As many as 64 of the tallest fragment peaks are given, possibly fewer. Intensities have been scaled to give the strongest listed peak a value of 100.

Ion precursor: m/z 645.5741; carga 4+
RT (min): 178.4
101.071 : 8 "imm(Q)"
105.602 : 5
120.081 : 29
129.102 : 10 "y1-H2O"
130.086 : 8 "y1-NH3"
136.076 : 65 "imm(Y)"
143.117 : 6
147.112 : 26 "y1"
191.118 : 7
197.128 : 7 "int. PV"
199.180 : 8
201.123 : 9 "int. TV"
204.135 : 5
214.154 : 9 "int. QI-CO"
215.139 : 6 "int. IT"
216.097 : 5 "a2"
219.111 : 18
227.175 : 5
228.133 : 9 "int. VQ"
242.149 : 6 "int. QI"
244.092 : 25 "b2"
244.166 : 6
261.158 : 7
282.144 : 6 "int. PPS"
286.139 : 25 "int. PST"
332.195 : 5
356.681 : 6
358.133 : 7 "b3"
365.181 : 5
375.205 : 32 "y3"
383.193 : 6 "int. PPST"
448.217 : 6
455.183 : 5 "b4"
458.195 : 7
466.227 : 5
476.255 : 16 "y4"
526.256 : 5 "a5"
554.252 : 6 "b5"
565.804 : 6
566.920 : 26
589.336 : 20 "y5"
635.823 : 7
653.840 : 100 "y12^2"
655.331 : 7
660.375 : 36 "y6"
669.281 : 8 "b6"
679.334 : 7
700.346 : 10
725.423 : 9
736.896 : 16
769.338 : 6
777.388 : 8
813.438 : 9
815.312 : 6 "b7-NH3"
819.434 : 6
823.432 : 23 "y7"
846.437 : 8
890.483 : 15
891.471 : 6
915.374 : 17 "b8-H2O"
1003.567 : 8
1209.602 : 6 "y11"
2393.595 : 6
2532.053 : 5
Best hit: NENPVDYTVQIPPSTTYAITPMK - 0.99
Chemical formula: C115H179N27O38S
Calculated monoisotopic mass: 2578.2625 Da
Mass error: +1.9 ppm
Source protein: Interleukin enhancer-binding factor 3 (ILF3, Q12906)
Residues: 349-371
Organism: Homo sapiens
Measured neutral mass: 2578.267 Da
Residues whose order the peaks leave open: N1-E2, Y7-I11, P13-T16, P21-M22

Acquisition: The sample was sourced from Homo sapiens. Conditions of this sample: material: colorectal tissue, microdissected cells (FFPE); clinical group: adenoma. enzyme=trypsin. Acquired with HCD fragmentation.